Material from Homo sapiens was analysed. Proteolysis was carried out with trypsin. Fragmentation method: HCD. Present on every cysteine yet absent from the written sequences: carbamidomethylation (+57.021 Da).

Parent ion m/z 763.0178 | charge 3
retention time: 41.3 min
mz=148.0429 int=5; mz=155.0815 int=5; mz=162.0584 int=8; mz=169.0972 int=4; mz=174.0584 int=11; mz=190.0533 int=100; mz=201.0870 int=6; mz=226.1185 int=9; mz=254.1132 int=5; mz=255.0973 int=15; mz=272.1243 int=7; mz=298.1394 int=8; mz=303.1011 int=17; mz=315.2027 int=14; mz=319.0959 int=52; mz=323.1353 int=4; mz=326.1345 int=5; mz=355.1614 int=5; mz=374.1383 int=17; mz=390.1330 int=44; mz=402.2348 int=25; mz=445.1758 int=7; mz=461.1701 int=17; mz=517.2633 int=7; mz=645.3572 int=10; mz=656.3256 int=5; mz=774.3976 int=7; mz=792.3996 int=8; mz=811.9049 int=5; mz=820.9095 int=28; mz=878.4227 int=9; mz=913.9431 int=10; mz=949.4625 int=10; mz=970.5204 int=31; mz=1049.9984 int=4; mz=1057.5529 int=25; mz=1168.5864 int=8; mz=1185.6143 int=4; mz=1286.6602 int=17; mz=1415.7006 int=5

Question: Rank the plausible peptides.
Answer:
#1 [Acetyl]-M[Oxidation]EAAADGPAETQSPVEKDSPAK	very strong

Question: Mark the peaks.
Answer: internal GP (155.08); a(1) (162.06); internal PA (169.10); b(1) (190.05); internal EA (201.09); internal GPA (226.12); internal EAA-H2O (254.11); b(2)-CH4SO (255.10); internal EAA (272.12); internal PAE (298.14); y(3) (315.20); b(2) (319.10); b(3)-CH4SO (326.13); internal GPAE (355.16); b(3) (390.13); y(4) (402.23); b(4) (461.17); y(5) (517.26); y(6) (645.36); internal PVEKDS (656.33); y(7) (774.40); y(15)^2 (792.40); y(16)-H2O^2 (811.90); y(16)^2 (820.91); y(17)^2 (878.42); y(18)^2 (913.94); y(19)^2 (949.46); y(9) (970.52); y(10) (1057.55); y(11)-NH3 (1168.59); y(11) (1185.61); y(12) (1286.66); y(13) (1415.70)

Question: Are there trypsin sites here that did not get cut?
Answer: The peptide has 1, after K17.

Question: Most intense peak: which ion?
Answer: At m/z 190.0533 the ion is b(1), which denotes the first residue (M), charge 1+.

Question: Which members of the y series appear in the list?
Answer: y3, y4, y5, y6, y7, y9, y10, y11, y12, y13, y15, y16, y17, y18 and y19.

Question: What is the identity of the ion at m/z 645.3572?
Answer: The ion y(6) gives the peak at m/z 645.3572; it corresponds to the last 6 residues (KDSPAK), charge 1+.